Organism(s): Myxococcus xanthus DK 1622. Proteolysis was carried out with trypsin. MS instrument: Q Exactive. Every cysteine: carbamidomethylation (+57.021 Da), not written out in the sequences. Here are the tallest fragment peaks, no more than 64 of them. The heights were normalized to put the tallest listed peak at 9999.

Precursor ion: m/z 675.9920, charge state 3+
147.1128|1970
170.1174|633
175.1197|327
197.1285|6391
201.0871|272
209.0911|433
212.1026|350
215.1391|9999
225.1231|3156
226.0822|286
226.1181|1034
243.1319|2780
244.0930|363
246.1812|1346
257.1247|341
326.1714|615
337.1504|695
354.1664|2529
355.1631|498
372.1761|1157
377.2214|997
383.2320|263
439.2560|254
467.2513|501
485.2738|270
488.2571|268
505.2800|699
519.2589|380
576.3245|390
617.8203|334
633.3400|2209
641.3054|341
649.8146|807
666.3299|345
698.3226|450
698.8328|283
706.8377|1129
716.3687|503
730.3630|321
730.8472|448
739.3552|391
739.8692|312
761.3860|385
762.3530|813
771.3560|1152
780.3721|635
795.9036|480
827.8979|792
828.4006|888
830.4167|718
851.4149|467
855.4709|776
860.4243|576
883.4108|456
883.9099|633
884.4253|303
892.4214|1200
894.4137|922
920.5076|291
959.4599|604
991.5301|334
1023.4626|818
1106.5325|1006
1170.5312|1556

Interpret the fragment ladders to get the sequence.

Precursor record: m/z 675.9920 | charge 3+ | neutral mass 2024.954 Da.

y-ion ladder, read starting at the C-terminus, from H2O plus a proton (19.018):
y1 147.1128: +128.0950 = K
y2 246.1812: +99.0684 = V
y3 377.2214: +131.0402 = M
y4 505.2800: +128.0586 = Q
y5 576.3245: +71.0445 = A
y6 633.3400: +57.0155 = G
y7 780.3721: +147.0321 = M(+15.99)
y8 894.4137: +114.0416 = N
y9 1023.4626: +129.0489 = E
y10 1170.5312: +147.0686 = F
From the final y ion to the whole peptide (MH+): 855.43 = an unread stretch

b series | from N-terminus | start H+ (1.007):
b2 243.1319: +242.1246 = possibly E + L/I, or K + N (order not shown)
b3 372.1761: +129.0442 = E

Joining the ladders at b 372.1761 and y 1170.5312: 484.26 = an unread stretch

Result: [gap 242.1246]E[gap 484.26]FENM[Oxidation]GAQMVK, incomplete where a mass is shown.

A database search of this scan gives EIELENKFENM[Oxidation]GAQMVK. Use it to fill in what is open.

Gap 242.1246 -> EI (242.127)
Gap 484.26 -> LENK (484.265)
The peptide's calculated mass is 2024.955 Da.

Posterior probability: 0.99
Fragment assignments: 147.1128 y1 +K; 246.1812 y2 +V; 377.2214 y3 +M; 505.2800 y4 +Q; 576.3245 y5 +A; 633.3400 y6 +G; 780.3721 y7 +M[Oxidation]; 894.4137 y8 +N; 1023.4626 y9 +E; 1170.5312 y10 +F; 649.8146 y11 2+ +K; 706.8377 y12 2+ +N; 771.3560 y13 2+ +E; 827.8979 y14 2+ +L; 892.4214 y15 2+ +E; 243.1319 b2 +EI; 372.1761 b3 +E; 488.2571 y4-NH3; 830.4167 y8-CH4SO; 959.4599 y9-CH4SO; 1106.5325 y10-CH4SO; 617.8203 y11-CH4SO 2+; 641.3054 y11-NH3 2+; 698.3226 y12-NH3 2+; 739.3552 y13-CH4SO 2+; 762.3530 y13-H2O 2+; 795.9036 y14-CH4SO 2+; 860.4243 y15-CH4SO 2+; 883.4108 y15-H2O 2+; 883.9099 y15-NH3 2+; 225.1231 b2-H2O; 354.1664 b3-H2O; 467.2513 b4-H2O; 215.1391 a2; 226.0822 int EN-H2O; 244.0930 int EN; 257.1247 int GAQ; 485.2738 int LENK; 519.2589 int ENKF; 828.4006 y14 2+ isotope